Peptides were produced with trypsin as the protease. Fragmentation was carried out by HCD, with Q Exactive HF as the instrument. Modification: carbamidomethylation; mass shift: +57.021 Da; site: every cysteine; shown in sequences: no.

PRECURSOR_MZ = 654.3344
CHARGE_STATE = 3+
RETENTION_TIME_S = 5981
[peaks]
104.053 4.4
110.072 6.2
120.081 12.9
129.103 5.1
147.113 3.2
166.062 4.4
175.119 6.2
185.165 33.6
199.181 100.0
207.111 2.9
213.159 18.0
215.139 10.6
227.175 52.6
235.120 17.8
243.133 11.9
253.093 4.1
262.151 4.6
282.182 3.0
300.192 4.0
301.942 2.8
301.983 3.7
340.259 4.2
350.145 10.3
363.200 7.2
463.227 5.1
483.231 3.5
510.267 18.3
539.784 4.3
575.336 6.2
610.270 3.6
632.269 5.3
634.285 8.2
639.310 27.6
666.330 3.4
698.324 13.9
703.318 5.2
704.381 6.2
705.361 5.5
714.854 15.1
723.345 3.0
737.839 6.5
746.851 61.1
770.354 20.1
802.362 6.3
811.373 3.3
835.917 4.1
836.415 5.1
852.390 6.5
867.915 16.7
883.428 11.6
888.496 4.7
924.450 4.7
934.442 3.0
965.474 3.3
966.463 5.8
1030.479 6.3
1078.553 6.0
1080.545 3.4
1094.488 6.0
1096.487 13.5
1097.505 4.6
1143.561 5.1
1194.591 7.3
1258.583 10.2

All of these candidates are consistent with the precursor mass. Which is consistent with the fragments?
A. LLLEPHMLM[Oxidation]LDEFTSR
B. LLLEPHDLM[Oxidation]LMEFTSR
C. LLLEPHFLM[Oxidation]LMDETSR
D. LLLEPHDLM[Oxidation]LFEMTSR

Choose B, LLLEPHDLM[Oxidation]LMEFTSR.

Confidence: secure, 99%
Peak assignments:
  175.119 y1
  262.151 y2
  363.200 y3
  510.267 y4
  639.310 y5
  770.354 y6
  883.428 y7
  1030.479 y8
  1143.561 y9
  1258.583 y10
  698.324 y11^2
  746.851 y12^2
  811.373 y13^2
  867.915 y14^2
  924.450 y15^2
  227.175 b2
  340.259 b3
  1078.553 b9
  539.784 b9^2
  1194.591 y10-CH4SO
  714.854 y12-CH4SO^2
  737.839 y12-H2O^2
  802.362 y13-H2O^2
  835.917 y14-CH4SO^2
  199.181 a2
  215.139 internal LE-CO
  235.120 internal PH
  243.133 internal LE
  253.093 internal HD
  350.145 internal PHD
  463.227 internal PHDL
  610.270 internal PHDLM[Oxidation]
  723.345 internal PHDLM[Oxidation]L
  104.053 M immonium
  110.072 H immonium
  120.081 F immonium
  836.415 y14-CH4SO^2 13C